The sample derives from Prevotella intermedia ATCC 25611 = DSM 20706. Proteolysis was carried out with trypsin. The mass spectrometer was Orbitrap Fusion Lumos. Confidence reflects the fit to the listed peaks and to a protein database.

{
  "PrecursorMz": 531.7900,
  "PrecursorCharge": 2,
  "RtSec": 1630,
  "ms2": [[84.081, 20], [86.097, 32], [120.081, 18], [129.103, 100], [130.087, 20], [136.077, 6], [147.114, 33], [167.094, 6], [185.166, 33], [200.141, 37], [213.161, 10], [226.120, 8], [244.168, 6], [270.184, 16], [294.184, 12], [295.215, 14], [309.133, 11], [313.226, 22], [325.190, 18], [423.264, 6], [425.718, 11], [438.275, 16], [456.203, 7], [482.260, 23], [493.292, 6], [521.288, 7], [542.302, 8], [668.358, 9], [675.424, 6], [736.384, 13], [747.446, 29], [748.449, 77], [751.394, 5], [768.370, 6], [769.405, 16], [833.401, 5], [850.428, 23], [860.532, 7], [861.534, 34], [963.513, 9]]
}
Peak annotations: 147.114 y1 +K, 294.184 y2 +F, 542.302 y4 +FT, 736.384 y5 +H(+57.02), 850.428 y6 +N, 425.718 y6^2, 963.513 y7 +L, 482.260 y7^2, 213.161 b2 +VL, 521.288 b4 +NH(+57.02), 668.358 b5 +F, 769.405 b6 +T, 129.103 y1-18, 130.087 y1-17, 833.401 y6-17, 751.394 b6-18, 185.166 a2, 493.292 a4, 456.203 int(NH(+57.02)F), 84.081 K-17 immonium, 86.097 L/I immonium, 120.081 F immonium
Proposed sequence: VLNH(+57.02)FTFK (prob. 90%)
Elemental formula: C51H75N13O12; Monoisotopic mass: 1061.5658 Da; Mass error: -0.3 ppm; Matched intensity: 57%; Measured neutral mass: 1061.565 Da; Residues the ladder does not order: none